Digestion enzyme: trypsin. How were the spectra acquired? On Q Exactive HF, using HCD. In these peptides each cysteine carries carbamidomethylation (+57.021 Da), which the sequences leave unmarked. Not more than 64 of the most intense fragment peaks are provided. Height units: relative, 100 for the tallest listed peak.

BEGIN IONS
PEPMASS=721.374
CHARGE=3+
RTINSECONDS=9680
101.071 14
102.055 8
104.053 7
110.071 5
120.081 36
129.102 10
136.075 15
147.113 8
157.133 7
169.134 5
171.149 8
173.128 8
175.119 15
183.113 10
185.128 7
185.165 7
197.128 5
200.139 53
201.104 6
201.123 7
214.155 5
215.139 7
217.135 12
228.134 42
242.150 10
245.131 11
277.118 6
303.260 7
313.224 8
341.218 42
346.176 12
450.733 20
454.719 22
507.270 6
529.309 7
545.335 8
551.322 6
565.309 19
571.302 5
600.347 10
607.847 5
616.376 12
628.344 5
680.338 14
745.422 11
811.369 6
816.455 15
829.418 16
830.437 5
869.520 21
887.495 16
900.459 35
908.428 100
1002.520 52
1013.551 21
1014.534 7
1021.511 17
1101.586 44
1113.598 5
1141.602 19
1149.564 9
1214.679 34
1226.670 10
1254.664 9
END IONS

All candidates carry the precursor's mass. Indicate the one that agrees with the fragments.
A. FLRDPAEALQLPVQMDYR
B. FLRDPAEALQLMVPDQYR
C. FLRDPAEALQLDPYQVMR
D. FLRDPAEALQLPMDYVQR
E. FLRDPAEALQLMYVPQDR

D. Matched b and y ions per candidate: 14 for A, 13 for B, 13 for C, 16 for D and 13 for E.

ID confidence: secure, 99%
Identified fragments:
908.428,y7
120.081,imm F
900.459,b8
454.719,y7++
1013.551,b9
450.733,b8++
1141.602,b10
565.309,y4
1021.511,y8
829.418,b7
136.075,imm Y
175.119,y1
680.338,y5
101.071,imm Q
1254.664,b11
1149.564,y9
102.055,imm E
104.053,imm M
811.369,y6
507.270,b9++
571.302,b10++
1113.598,a10